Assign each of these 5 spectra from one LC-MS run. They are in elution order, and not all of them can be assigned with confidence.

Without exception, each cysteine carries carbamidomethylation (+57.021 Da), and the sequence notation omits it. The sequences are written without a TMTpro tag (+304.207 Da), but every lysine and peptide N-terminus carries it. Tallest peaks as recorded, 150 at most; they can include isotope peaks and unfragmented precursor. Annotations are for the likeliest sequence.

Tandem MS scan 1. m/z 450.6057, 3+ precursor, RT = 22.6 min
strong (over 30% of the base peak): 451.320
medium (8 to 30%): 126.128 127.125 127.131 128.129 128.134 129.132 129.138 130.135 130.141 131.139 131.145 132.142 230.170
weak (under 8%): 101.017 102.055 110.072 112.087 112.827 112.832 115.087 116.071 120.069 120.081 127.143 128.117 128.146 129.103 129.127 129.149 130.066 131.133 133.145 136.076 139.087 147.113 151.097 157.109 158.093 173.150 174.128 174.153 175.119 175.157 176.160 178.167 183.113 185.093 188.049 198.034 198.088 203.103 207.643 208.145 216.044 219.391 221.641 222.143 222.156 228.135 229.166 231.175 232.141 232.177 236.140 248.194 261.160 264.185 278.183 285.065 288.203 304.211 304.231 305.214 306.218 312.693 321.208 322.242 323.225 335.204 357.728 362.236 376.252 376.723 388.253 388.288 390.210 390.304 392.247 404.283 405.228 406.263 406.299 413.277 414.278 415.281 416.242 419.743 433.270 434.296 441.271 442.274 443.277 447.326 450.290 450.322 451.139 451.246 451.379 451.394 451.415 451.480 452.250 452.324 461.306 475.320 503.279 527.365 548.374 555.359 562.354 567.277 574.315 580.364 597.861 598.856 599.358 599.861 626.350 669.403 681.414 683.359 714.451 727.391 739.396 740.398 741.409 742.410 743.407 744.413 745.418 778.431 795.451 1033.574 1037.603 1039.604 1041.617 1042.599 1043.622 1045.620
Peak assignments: nothing assigned
Top candidate: unidentified
Precursor neutral mass: 1348.795 Da

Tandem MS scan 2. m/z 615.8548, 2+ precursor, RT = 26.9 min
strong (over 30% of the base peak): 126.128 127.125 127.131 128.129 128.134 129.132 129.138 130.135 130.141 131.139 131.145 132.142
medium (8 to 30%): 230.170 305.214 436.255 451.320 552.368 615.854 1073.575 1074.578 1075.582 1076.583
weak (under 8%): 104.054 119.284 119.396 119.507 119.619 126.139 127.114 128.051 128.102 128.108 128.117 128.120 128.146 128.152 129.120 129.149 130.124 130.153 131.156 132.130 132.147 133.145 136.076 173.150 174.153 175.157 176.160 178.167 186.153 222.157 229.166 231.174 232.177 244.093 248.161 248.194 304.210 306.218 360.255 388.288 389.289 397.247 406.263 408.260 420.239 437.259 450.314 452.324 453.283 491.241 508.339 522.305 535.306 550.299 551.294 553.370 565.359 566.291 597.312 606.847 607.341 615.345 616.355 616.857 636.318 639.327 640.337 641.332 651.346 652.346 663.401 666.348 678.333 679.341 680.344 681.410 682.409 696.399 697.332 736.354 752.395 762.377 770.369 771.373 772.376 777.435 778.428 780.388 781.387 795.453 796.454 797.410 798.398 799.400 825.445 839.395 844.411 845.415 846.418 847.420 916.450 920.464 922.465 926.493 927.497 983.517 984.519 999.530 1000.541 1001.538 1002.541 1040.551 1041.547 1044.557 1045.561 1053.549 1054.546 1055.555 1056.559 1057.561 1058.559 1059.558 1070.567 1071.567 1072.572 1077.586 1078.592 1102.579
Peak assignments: nothing assigned
Top candidate: unassigned
Precursor neutral mass: 1229.695 Da

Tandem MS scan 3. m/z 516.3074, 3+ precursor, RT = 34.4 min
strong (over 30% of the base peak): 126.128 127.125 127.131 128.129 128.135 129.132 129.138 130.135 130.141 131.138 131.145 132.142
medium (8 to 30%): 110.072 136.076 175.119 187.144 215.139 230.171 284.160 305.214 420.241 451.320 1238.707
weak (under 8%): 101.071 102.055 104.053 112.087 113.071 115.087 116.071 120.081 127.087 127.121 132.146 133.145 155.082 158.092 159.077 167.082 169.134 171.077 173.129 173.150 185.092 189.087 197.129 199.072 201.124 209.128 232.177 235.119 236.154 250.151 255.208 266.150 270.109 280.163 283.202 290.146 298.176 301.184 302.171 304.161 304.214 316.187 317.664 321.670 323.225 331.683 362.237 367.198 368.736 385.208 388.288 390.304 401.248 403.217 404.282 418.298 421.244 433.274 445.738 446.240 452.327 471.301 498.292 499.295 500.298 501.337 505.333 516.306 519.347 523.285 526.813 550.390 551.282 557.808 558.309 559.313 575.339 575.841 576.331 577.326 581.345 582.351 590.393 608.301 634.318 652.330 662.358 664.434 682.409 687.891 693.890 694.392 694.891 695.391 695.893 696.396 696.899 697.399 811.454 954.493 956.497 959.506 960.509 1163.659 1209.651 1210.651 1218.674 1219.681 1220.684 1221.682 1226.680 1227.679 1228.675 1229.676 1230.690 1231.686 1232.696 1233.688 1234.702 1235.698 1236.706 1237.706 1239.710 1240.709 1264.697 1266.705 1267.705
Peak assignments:
451.320	y1
304.214	y2++
368.736	y3++
418.298	b1
519.347	b2
682.409	b3
811.454	b4
590.393	y2-NH3
501.337	b2-H2O
390.304	a1
516.306	precursor+++
102.055	immonium E
112.087	immonium R-NH3
136.076	immonium Y
305.214	whole tag
126.128	reporter ion
127.121	reporter ion
127.125	reporter ion
127.131	reporter ion
128.129	reporter ion
128.135	reporter ion
129.132	reporter ion
129.138	reporter ion
130.135	reporter ion
130.141	reporter ion
131.138	reporter ion
131.145	reporter ion
132.142	reporter ion
132.146	reporter ion
133.145	reporter ion
452.327	y1 isotope
Top candidate: LTYEERK (0.80) / none of these (0.20)
Precursor neutral mass: 1545.900 Da

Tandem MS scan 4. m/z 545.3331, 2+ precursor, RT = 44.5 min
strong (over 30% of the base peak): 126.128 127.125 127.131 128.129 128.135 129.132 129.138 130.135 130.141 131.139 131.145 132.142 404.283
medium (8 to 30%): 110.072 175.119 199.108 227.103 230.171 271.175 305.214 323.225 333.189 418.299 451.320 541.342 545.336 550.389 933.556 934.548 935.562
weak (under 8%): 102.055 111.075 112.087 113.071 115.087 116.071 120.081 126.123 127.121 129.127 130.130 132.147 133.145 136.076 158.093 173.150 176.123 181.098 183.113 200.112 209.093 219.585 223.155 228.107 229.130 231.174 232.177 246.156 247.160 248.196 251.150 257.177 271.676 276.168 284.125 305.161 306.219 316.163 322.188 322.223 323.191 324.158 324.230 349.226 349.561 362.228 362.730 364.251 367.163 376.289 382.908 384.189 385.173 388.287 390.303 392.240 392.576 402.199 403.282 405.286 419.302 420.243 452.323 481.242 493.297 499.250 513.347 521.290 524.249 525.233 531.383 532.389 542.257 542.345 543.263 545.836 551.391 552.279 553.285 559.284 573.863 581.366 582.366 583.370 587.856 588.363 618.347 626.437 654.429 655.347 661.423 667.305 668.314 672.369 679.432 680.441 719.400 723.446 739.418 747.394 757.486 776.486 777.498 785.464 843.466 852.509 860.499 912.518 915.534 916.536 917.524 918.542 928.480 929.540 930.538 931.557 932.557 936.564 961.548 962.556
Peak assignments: nothing assigned
Top candidate: unknown
Precursor neutral mass: 1088.652 Da

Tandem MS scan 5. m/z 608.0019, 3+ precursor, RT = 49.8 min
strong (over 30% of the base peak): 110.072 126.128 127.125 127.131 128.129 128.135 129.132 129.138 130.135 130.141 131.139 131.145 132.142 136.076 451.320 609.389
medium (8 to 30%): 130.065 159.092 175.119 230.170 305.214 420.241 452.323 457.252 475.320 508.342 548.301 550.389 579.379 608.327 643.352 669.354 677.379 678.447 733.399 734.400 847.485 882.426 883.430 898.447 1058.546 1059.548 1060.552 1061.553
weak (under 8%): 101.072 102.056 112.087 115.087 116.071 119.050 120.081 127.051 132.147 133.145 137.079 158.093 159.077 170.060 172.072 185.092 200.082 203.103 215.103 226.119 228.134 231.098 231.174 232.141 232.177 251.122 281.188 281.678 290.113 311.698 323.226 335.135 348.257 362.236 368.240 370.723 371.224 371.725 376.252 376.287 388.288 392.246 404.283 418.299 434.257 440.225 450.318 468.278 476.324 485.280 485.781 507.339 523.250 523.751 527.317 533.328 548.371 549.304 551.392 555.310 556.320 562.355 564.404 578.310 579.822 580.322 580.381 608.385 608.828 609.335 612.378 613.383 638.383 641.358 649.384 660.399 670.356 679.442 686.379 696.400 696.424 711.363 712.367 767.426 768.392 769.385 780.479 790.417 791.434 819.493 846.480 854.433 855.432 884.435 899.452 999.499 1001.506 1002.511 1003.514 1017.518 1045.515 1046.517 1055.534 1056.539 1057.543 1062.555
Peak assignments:
451.320	y1
579.379	y2
678.447	y3
556.320	y7++
420.241	b1
548.301	b2
711.363	b3
768.392	b4
882.426	b5
562.355	y2-NH3
281.678	y2-NH3++
392.246	a1
854.433	a5
335.135	internal YGN
101.072	immonium Q
136.076	immonium Y
305.214	whole tag
126.128	reporter ion
127.125	reporter ion
127.131	reporter ion
128.129	reporter ion
128.135	reporter ion
129.132	reporter ion
129.138	reporter ion
130.135	reporter ion
130.141	reporter ion
131.139	reporter ion
131.145	reporter ion
132.142	reporter ion
132.147	reporter ion
133.145	reporter ion
137.079	immonium Y isotope
452.323	y1 isotope
549.304	b2 isotope
580.381	y2 isotope
712.367	b3 isotope
855.432	a5 isotope
883.430	b5 isotope
884.435	b5 2nd isotope
Top candidate: DQYGNYVVQK (0.95)
Monoisotopic mass: 1820.9918 Da
Precursor error: -4.3 ppm
Bonds covered: 8 of 9
Precursor neutral mass: 1820.984 Da
Further peaks fit a co-eluting peptide: YIDSDHFSVPQGR/3 at m/z 608.98, with y1 175.119, y2 232.141, y4 457.252, y6 643.352, y7 790.417, b5 898.447

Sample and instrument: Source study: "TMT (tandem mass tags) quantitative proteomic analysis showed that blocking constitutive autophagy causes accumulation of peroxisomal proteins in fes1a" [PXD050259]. In terms of species, the sample is from Arabidopsis thaliana. The study asks how autophagy contributes to acquired thermotolerance in Arabidopsis lacking the HSP70 co-chaperone FES1a. atg7 and atg7 fes1a seedlings were heat-acclimated, exposed to lethal heat stress and allowed to recover for 24 h, with unstressed seedlings as controls, in three biological replicates. Proteomes were compared by TMT quantitative proteomics. The sample: material: seedlings; medium: MS solid medium. Peptides were generated by digestion with trypsin. These are HCD spectra acquired on Q Exactive HF.